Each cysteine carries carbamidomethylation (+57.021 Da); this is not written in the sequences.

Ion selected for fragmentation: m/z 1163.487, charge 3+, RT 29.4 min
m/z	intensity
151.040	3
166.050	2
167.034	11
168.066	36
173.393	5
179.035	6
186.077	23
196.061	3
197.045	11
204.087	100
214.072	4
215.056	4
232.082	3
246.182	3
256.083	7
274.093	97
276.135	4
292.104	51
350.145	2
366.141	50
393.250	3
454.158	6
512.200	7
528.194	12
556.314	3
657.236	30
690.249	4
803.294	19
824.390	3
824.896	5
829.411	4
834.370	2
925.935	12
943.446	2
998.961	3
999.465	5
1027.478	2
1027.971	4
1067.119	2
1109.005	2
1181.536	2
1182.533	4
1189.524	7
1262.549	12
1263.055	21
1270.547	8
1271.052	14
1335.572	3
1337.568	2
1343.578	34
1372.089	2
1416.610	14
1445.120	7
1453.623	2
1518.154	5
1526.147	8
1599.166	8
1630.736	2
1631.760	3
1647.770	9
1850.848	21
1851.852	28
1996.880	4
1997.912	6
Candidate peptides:
#1 LAFQNMNGSEYFVK plus an N-glycan near 1841 Da; its composition is open | high
Matched peaks:
151.040	3	unknown
166.050	2	unknown
167.034	11	unknown
168.066	36	ox HexNAc-2H2O
173.393	5	unknown
179.035	6	unknown
186.077	23	ox HexNAc-H2O
196.061	3	unknown
197.045	11	unknown
204.087	100	ox HexNAc
214.072	4	unknown
215.056	4	unknown
232.082	3	unknown
246.182	3	y2
256.083	7	unknown
274.093	97	ox NeuAc-H2O
276.135	4	internal FQ
292.104	51	ox NeuAc
350.145	2	unknown
366.141	50	ox HexHexNAc
393.250	3	y3
454.158	6	unknown
512.200	7	ox HexHexNAcFuc
528.194	12	ox Hex2HexNAc
556.314	3	y4
657.236	30	ox HexHexNAcNeuAc
690.249	4	unknown
803.294	19	unknown
824.390	3	Y0++
824.896	5	Y0++ iso1
829.411	4	y7
834.370	2	unknown
925.935	12	Y1++
943.446	2	y8
998.961	3	Y1+Fuc++
999.465	5	Y1+Fuc++ iso1
1027.478	2	Y2++
1027.971	4	Y2++ iso1
1067.119	2	unknown
1109.005	2	unknown
1181.536	2	unknown
1182.533	4	unknown
1189.524	7	Y4++
1262.549	12	unknown
1263.055	21	unknown
1270.547	8	Y5++
1271.052	14	Y5++ iso1
1335.572	3	unknown
1337.568	2	unknown
1343.578	34	unknown
1372.089	2	unknown
1416.610	14	unknown
1445.120	7	unknown
1453.623	2	unknown
1518.154	5	unknown
1526.147	8	unknown
1599.166	8	unknown
1630.736	2	unknown
1631.760	3	unknown
1647.770	9	Y0
1850.848	21	Y1
1851.852	28	Y1 iso1
1996.880	4	unknown
1997.912	6	unknown

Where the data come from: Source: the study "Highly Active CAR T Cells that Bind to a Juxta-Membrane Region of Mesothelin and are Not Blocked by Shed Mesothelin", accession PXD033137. Sample origin: Homo sapiens. The sample: extract: anti-MSLN affinity-purified shed MSLN, trypsin digest; fraction: pooled fractions. Protein cleavage by trypsin. The instrument was Orbitrap Fusion.